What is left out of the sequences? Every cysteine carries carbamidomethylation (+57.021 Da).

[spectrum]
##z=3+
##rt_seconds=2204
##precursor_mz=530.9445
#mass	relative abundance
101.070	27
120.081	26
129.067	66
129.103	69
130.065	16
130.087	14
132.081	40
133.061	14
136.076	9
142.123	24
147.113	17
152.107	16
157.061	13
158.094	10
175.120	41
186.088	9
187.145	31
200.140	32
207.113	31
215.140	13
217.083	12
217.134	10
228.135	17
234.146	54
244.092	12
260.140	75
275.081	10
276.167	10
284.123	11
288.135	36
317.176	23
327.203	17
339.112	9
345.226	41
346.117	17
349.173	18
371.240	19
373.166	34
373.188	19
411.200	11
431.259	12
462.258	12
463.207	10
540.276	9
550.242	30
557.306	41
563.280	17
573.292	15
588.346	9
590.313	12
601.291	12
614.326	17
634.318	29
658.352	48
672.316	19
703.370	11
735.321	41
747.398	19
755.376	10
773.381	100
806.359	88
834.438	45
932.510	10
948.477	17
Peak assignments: 120.081 is F immonium, 129.103 is y1-H2O+, 130.087 is y1-NH3+, 147.113 is y1+, 187.145 is a2+, 215.140 is b2+, 234.146 is y2+, 349.173 is y3+, 462.258 is y4+, 573.292 is y5-NH3+, 590.313 is y5+, 834.438 is y7+, 948.477 is y8+
Peptide call: LTDQGKNPFQLDSK
Estimated probability: 0.99
Alternatives: -
Modifications: none
Calculated monoisotopic mass: 1589.8049 Da
Bonds covered: 8 of 13
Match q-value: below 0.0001
Protein: Pyruvate:ferredoxin (Flavodoxin) oxidoreductase (HMPREF9195_00206, A0AA87NRN2)
Location: 1118-1131
Neutral mass: 1589.812 Da
Residues the ladder does not order: L1-T2, D3-K6, P8-F9
Further peaks fit a co-eluting peptide: TWDTPDAVR (2+, m/z 530.76): 175.120 is y1+, 288.135 is b2+, 345.226 is y3+, 557.306 is y5+, 658.352 is y6+, 773.381 is y7+

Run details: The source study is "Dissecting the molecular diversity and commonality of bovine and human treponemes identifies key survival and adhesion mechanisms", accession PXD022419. Proteolytic enzyme: trypsin. Source instrument: Q Exactive.